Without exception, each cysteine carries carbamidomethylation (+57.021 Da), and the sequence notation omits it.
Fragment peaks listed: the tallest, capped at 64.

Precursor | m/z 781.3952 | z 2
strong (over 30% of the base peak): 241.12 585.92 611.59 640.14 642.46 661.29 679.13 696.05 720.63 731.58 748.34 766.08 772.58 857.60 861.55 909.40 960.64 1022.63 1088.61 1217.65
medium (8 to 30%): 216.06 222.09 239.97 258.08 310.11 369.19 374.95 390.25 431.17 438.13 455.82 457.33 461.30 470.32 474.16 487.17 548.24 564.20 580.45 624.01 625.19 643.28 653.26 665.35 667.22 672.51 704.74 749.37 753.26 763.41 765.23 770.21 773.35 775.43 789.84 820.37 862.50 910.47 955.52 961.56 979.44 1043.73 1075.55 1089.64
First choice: ESQEQVLSLSASQR
Confidence in the match: 99%
Close rivals: nothing close
Theoretical neutral mass: 1560.7744 Da
Matched intensity: 33%
Bonds covered: 9 of 13
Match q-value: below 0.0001
Peak annotations: y3 = 390.25, y4 = 461.30, y5 = 548.24, y6 = 661.29, y7 = 748.34, y7 2+ = 374.95, y8 = 861.55, y8 2+ = 431.17, y9 = 960.64, y10 = 1088.61, y11 = 1217.65, b4 = 474.16, b4-NH3 = 457.33, precursor-H2O 2+ = 772.58, y7 isotope = 749.37, y8 isotope = 862.50, y9 isotope = 961.56, y10 isotope = 1089.64

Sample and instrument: The sample material stems from Arabidopsis thaliana. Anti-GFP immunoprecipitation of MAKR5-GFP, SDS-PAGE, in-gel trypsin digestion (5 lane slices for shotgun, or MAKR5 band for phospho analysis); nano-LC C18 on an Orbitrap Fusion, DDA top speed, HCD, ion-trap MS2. The sample was digested using trypsin. Instrument: Orbitrap Fusion. MS2 resolution: low (0.5 m/z tolerance).